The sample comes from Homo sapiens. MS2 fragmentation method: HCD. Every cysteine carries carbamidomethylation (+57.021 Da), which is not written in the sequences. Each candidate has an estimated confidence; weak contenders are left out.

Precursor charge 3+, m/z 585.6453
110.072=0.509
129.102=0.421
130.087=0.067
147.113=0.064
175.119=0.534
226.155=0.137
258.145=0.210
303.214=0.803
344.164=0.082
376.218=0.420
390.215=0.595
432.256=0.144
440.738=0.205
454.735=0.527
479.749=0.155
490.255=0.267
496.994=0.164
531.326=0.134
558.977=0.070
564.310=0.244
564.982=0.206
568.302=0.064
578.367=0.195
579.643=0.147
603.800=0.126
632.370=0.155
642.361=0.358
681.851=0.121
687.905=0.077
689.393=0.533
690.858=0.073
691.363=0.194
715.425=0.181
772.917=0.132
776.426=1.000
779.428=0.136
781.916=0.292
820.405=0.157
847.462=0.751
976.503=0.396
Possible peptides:
1) KPM[Oxidation]VLGHEASGTVEKVG (0.90)
Modifications: oxidation on M3
Chemical formula: C75H127N21O25S
Monoisotopic mass: 1753.9033 Da
Intensity explained: 65%
Bond coverage: 8 of 16
From protein: Sorbitol dehydrogenase (SORD, Q00796)
Residues: 64-80
Organism: Homo sapiens
Precursor neutral mass: 1753.914 Da
Order taken from the database: K1-P2, M3-G6, V13-G17
Ion assignments: y8 at 776.426; y9 at 847.462; b7(2+) at 390.215; y7 at 689.393; b8(2+) at 454.735; immonium H at 110.072; y10 at 976.503; b6 at 642.361; b15-H2O(2+) at 781.916; b9(2+) at 490.255; precursor-CH4SO(3+) at 564.310; internal EK at 258.145; b6-CH4SO at 578.367; b7-CH4SO at 715.425; y10-H2O(2+) at 479.749; y6 at 632.370; precursor-H2O(3+) at 579.643; b2 at 226.155; b7 at 779.428; y5 at 531.326; b12-H2O(2+) at 603.800; internal PM[Oxidation]V at 344.164